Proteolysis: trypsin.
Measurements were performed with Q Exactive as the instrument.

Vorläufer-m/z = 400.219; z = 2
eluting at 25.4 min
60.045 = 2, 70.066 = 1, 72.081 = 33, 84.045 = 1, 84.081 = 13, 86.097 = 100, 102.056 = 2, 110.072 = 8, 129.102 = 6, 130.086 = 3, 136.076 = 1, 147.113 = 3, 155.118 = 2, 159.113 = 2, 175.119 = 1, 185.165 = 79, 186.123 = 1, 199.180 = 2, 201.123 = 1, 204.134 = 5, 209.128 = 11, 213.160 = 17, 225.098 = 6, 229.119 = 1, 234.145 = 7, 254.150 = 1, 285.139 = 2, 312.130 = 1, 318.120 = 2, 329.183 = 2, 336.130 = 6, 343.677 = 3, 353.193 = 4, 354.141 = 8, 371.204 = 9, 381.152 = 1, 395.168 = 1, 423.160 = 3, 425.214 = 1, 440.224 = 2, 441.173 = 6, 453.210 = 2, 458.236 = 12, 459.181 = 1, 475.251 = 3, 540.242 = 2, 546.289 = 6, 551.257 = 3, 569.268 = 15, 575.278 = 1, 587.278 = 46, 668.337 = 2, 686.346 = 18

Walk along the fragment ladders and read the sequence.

The 2+ precursor at m/z 400.219 corresponds to a neutral mass of 798.423 Da.

y ladder, read from the C-terminal end, beginning with water plus a proton (19.018):
y1 147.113: +128.095 = K
y2 234.145: +87.032 = S
y3 371.204: +137.059 = H
y4 458.236: +87.032 = S
y5 587.278: +129.042 = E
y6 686.346: +99.068 = V
The whole peptide (MH+) lies 113.08 above the last y ion, matching L/I

Sequence matched: LVESHSK (theoretical mass 798.424 Da). Telling L from I takes more than these masses.

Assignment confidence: near certain, 99%
Marked peaks:
147.113,y1
234.145,y2
371.204,y3
458.236,y4
587.278,y5
686.346,y6
343.677,y6 2+
213.160,b2
129.102,y1-H2O
130.086,y1-NH3
353.193,y3-H2O
440.224,y4-H2O
569.268,y5-H2O
285.139,y5-H2O 2+
668.337,y6-H2O
185.165,a2
201.123,internal-VE-CO
225.098,internal-SH
229.119,internal-VE
312.130,internal-SHS
336.130,internal-ESH-H2O
354.141,internal-ESH
441.173,internal-ESHS
453.210,internal-VESH
60.045,S immonium
72.081,V immonium
84.045,E-H2O immonium
84.081,K-NH3 immonium
86.097,L/I immonium
102.056,E immonium
110.072,H immonium